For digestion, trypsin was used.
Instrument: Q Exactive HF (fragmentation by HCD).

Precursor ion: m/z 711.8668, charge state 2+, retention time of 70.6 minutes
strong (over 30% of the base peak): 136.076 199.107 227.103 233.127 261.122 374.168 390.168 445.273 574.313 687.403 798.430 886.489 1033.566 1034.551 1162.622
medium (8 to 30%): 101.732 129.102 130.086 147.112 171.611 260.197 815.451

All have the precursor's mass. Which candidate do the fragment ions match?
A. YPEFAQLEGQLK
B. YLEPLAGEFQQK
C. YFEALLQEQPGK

Option A, YPEFAQLEGQLK.

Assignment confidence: 99%
Ion assignments:
m/z 129.102: y1-H2O
m/z 130.086: y1-NH3
m/z 136.076: Y immonium
m/z 147.112: y1
m/z 199.107: int(PE-CO)
m/z 227.103: int(PE)
m/z 233.127: a2
m/z 260.197: y2
m/z 261.122: b2
m/z 374.168: int(PEF)
m/z 390.168: b3
m/z 445.273: y4
m/z 574.313: y5
m/z 687.403: y6
m/z 798.430: y7-NH3
m/z 815.451: y7
m/z 886.489: y8
m/z 1033.566: y9
m/z 1162.622: y10